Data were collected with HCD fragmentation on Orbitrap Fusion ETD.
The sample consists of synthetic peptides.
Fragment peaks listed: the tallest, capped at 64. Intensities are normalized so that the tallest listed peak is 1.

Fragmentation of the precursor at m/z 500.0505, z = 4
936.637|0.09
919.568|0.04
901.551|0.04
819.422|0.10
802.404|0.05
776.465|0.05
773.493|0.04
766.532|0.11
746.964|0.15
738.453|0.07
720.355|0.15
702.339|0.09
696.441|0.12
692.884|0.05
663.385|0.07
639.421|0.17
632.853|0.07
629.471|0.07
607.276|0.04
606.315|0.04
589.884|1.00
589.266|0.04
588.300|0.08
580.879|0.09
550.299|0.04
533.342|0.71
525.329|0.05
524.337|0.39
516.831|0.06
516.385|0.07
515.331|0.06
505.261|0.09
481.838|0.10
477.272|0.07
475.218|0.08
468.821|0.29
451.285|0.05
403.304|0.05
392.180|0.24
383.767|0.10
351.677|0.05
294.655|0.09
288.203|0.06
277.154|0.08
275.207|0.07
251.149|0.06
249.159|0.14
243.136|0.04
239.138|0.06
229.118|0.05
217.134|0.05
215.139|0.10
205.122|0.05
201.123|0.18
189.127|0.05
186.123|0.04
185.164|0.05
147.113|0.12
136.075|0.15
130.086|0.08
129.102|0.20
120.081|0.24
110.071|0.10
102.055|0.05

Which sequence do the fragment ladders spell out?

Taking the precursor at m/z 500.0505 with its charge of 4+, we get a neutral mass of 1996.173 Da.

Starting from water plus a proton (19.018), the y series reads from the C-terminus:
y1 147.113: +128.095 = K
y2 275.207: +128.094 = K
y3 403.304: +128.097 = K
y4 516.385: +113.081 = L/I
y5 629.471: +113.086 = L/I
y6 766.532: +137.061 = H
y8 936.637: +170.105 = a gap, perhaps A + V, or G + L/I
Intact peptide (MH+) less the final y ion: 1060.54 = an open gap

b ladder from the N-terminus, baseline proton = 1.007:
b2 277.154: +276.147 = a gap, perhaps L/I + Y
b3 392.180: +115.026 = D
b4 505.261: +113.081 = L/I
b5 606.315: +101.054 = T
b6 720.355: +114.040 = N
b7 819.422: +99.067 = V

Across the two ladders, b 819.422 to the complement of y 936.637: 242.13 = a gap, perhaps E + L/I, or K + N

These steps get as far as <gap 276.147>DLTNV<gap 242.13><gap 170.105>HLLKKK, leaving the gaps open. Leu and Ile weigh the same, so both are written L.

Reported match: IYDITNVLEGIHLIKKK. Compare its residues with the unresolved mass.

- IY: calculated 276.147, observed 276.147
- LE: calculated 242.127, observed 242.13
- GI: calculated 170.106, observed 170.105
The peptide's calculated mass is 1996.172 Da.

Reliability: 99%
Assignments:
* 102.06 = imm(E)
* 110.07 = imm(H)
* 129.10 = y1-H2O
* 130.09 = y1-NH3
* 136.08 = imm(Y)
* 147.11 = y1
* 201.12 = int. DI-CO
* 215.14 = int. IT
* 229.12 = int. DI
* 243.14 = int. LE
* 249.16 = a2
* 251.15 = int. IH
* 275.21 = y2
* 277.15 = b2
* 383.77 = y6++
* 392.18 = b3
* 403.30 = y3
* 468.82 = y8++
* 477.27 = a4
* 505.26 = b4
* 516.39 = y4
* 524.34 = y9-H2O++
* 533.34 = y9++
* 580.88 = y10-H2O++
* 588.30 = b5-H2O
* 589.88 = y10++
* 606.32 = b5
* 629.47 = y5
* 639.42 = y11++
* 696.44 = y12++
* 702.34 = b6-H2O
* 720.36 = b6
* 738.45 = y13-NH3++
* 746.96 = y13++
* 766.53 = y6
* 802.40 = b7-NH3
* 819.42 = b7
* 936.64 = y8